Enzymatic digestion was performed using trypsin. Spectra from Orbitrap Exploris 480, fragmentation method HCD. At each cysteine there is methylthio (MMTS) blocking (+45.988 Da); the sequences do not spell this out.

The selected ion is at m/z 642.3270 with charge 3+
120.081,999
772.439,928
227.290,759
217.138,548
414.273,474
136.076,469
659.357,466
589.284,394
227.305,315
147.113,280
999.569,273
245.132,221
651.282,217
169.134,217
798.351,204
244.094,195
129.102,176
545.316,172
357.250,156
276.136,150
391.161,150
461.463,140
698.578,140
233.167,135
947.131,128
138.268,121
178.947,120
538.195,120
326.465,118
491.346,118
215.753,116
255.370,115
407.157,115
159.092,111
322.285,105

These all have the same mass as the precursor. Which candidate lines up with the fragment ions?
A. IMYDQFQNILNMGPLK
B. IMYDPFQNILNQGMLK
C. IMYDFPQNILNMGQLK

IMYDQFQNILNMGPLK, labeled A. The b and y ion matches total 10 for A, 2 for B and 2 for C.

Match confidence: 0.99
Marked peaks:
immonium F 120.081
y1-H2O 129.102
immonium Y 136.076
y1 147.113
a2 217.138
int. DQ 244.094
b2 245.132
int. QF 276.136
y3 357.250
int. DQF 391.161
int. YDQ 407.157
y4 414.273
int. MYDQ 538.195
y5 545.316
b5 651.282
y6 659.357
y7 772.439
b6 798.351
y9 999.569